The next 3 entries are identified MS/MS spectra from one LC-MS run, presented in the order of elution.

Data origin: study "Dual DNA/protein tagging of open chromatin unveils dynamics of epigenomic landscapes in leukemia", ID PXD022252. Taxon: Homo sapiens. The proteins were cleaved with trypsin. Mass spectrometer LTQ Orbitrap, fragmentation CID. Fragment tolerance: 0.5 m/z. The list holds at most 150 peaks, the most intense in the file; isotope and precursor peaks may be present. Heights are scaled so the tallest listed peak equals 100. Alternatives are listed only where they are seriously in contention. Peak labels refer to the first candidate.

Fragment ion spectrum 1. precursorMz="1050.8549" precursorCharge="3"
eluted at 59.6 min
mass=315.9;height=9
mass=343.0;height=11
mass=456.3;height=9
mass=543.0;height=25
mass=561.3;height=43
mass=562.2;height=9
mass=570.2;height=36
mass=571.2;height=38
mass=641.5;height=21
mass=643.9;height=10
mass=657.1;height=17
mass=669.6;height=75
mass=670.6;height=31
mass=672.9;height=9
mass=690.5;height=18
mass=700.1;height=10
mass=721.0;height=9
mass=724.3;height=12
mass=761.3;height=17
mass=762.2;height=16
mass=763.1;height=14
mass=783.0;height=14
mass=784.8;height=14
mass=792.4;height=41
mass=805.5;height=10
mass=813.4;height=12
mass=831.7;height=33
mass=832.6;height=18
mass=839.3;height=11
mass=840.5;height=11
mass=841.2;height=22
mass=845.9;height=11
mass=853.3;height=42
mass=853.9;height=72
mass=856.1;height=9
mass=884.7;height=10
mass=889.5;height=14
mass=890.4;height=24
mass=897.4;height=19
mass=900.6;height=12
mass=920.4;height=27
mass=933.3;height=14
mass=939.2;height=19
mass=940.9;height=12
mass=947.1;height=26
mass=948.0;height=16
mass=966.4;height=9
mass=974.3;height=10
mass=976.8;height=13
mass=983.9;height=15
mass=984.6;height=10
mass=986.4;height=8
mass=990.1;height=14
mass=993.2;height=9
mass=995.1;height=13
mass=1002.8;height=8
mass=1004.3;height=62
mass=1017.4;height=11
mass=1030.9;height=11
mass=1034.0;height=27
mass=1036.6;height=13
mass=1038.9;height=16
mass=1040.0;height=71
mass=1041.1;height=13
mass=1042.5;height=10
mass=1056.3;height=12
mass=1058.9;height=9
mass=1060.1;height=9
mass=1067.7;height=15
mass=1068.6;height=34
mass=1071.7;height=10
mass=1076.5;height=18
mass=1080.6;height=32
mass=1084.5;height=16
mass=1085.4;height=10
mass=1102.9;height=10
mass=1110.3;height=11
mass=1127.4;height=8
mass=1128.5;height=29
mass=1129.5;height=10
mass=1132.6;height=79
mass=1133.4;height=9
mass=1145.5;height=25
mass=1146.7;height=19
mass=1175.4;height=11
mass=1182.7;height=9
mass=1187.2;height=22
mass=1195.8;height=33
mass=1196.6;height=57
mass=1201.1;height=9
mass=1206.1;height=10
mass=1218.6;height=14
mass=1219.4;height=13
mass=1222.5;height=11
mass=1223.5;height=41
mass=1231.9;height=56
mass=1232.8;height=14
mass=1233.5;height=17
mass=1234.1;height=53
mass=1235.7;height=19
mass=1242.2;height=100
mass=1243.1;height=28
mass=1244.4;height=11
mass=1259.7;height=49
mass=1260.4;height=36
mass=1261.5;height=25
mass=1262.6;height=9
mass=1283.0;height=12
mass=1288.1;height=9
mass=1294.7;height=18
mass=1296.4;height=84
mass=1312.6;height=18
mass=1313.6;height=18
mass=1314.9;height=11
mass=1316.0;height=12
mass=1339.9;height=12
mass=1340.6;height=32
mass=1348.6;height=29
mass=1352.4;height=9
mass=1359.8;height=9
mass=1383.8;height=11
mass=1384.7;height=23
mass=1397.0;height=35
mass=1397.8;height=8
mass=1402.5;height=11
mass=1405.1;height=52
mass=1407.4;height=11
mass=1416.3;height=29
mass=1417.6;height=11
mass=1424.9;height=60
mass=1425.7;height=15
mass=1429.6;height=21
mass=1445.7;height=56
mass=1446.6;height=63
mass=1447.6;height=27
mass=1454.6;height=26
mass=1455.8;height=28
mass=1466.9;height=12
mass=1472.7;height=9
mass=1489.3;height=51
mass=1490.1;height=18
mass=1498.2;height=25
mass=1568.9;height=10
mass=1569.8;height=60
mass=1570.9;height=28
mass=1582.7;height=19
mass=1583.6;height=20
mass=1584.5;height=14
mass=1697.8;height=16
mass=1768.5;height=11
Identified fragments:
456.3: b2
561.3: y4
562.2: y4 13C
570.2: b3
669.6: b4
670.6: b4 13C
761.3: y6
853.9: b14++
884.7: y14++
889.5: y7
897.4: b6
984.6: b7
1017.4: y8
1067.7: b17++
1071.7: b8
1145.5: y9
1182.7: b9-NH3
1195.8: b19++
1259.7: y10
1294.7: b10-H2O
1359.8: b22++
1383.8: b11
1405.1: y24++
1445.7: y11
1446.6: y11 13C
1568.9: b13
1582.7: y12
1583.6: y12 13C
Interpretation: (tmt)-ILNVPMSSQLAANHWNQQQAEQEER - firm
PTMs: a TMT 6/10/11-plex tag on the N-terminus; Theoretical neutral mass: 3149.5515 Da; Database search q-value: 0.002

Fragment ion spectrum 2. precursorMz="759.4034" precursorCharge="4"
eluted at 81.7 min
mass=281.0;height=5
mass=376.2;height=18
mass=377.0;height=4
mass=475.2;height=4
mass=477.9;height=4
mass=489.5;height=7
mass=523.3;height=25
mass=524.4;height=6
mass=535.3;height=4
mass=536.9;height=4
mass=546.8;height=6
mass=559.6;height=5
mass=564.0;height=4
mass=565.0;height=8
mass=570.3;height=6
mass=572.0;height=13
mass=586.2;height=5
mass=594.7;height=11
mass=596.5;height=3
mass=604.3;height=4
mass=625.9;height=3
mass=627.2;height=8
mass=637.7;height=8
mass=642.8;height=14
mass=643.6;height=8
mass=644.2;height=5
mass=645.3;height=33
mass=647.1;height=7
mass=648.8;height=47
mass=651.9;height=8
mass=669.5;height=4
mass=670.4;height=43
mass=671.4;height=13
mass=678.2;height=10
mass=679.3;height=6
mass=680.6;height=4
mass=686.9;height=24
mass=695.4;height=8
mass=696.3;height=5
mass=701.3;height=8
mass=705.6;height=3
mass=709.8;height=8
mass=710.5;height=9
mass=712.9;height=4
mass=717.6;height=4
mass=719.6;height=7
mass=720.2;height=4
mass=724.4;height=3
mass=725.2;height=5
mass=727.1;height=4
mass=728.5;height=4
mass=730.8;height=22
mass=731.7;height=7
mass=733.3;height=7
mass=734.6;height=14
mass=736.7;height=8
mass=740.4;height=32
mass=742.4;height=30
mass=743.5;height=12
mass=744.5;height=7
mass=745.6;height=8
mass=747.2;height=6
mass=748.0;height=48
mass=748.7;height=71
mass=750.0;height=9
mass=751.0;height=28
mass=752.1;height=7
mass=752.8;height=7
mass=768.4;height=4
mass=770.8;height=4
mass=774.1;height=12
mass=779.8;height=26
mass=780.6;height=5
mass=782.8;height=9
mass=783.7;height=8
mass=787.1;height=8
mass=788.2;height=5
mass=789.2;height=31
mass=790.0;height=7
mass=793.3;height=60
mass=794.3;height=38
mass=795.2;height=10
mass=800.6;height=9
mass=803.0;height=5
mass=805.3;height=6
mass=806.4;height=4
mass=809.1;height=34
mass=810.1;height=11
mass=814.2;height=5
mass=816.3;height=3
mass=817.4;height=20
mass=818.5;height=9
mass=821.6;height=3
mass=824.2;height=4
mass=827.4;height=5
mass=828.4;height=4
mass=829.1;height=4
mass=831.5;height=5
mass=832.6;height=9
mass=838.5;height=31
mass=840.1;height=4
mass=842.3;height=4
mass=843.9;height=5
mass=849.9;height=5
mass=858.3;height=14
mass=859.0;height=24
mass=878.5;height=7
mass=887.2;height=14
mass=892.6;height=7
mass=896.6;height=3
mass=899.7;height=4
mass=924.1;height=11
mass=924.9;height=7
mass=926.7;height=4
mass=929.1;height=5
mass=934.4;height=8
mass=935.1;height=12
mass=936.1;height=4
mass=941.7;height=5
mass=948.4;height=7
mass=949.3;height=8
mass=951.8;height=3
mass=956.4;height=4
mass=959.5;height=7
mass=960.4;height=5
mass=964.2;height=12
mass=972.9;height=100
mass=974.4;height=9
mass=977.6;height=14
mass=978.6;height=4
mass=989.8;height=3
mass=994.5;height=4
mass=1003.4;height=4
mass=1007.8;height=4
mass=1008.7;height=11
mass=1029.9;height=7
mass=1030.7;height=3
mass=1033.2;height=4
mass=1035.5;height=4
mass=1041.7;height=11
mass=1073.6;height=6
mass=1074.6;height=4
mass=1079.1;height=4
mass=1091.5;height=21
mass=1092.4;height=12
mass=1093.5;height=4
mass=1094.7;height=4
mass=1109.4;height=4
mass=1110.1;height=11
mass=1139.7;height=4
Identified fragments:
376.2: y1
377.0: y1 13C
523.3: y2
524.4: y2 13C
648.8: y14+++
670.4: y3
671.4: y3 13C
695.4: y9++
740.4: b18+++
748.0: y17+++
789.2: b19+++
793.3: b5
794.3: b5 13C
809.1: y11++
817.4: y4
818.5: y4 13C
924.1: y13++
959.5: b7-H2O
972.9: y14++
977.6: b7
978.6: b7 13C
1091.5: b8
1092.4: b8 13C
Interpretation: (tmt)-AYTIDPSNPMVLNHLANHFFFK(tmt) - firm
PTMs: a TMT 6/10/11-plex tag on the N-terminus and a TMT 6/10/11-plex tag on K22; Theoretical neutral mass: 3033.5941 Da; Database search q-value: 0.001

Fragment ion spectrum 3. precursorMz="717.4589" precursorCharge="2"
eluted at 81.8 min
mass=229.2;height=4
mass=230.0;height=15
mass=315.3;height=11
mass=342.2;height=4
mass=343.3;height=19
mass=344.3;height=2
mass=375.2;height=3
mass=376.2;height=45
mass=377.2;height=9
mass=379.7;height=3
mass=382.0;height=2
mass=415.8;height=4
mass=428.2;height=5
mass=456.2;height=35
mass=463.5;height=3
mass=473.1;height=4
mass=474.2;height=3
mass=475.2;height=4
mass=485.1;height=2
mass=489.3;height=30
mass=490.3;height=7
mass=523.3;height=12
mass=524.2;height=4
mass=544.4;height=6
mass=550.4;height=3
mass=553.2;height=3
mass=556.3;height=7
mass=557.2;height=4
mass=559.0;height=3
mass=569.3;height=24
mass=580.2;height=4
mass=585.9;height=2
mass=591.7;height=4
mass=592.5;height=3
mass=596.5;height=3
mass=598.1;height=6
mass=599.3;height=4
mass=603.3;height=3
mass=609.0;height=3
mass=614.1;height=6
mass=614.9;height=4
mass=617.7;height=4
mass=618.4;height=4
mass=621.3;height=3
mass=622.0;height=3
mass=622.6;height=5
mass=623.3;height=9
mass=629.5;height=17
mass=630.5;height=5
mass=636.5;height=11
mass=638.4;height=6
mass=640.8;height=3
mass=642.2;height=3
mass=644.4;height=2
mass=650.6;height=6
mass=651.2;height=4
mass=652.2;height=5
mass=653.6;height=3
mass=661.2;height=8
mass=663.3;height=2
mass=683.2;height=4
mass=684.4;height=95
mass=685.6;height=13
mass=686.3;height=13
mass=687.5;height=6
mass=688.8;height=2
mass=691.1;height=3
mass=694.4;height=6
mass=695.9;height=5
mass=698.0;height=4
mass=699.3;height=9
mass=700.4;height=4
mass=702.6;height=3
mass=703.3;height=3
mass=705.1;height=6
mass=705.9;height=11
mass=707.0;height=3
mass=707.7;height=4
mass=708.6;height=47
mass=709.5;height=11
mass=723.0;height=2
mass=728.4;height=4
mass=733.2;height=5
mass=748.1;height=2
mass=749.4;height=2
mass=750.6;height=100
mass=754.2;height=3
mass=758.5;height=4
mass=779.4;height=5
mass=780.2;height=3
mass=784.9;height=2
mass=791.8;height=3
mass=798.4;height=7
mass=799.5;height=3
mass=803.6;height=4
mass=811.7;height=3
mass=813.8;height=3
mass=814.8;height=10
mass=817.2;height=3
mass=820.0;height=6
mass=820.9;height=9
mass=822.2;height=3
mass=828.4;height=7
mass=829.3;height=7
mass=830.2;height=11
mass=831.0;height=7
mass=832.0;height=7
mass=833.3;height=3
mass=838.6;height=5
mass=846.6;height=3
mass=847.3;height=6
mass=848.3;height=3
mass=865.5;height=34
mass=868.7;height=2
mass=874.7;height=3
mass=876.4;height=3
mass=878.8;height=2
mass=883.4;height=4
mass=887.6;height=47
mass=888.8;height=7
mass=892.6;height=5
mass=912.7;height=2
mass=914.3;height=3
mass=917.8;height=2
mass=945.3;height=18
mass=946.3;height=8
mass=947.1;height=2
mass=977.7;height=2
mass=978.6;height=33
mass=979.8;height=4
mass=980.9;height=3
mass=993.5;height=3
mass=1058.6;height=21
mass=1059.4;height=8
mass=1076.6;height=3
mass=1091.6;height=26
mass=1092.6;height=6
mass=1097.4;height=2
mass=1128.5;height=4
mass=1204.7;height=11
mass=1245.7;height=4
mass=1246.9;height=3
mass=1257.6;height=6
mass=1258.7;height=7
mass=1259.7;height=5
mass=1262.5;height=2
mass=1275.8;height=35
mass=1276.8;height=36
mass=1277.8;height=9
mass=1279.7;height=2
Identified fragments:
315.3: a1
343.3: b1
376.2: y1
377.2: y1 13C
428.2: a2
456.2: b2
489.3: y2
490.3: y2 13C
569.3: b3
636.5: y3
684.4: b4
685.6: b4 13C
708.6: p-H2O++
750.6: y4
798.4: b5
799.5: b5 13C
865.5: y5
945.3: b6
946.3: b6 13C
978.6: y6
1058.6: b7
1059.4: b7 13C
1091.6: y7
1092.6: y7 13C
Interpretation: (tmt)-LLLDNFLK(tmt) - firm
PTMs: a TMT 6/10/11-plex tag on the N-terminus and a TMT 6/10/11-plex tag on K8; Theoretical neutral mass: 1432.9059 Da; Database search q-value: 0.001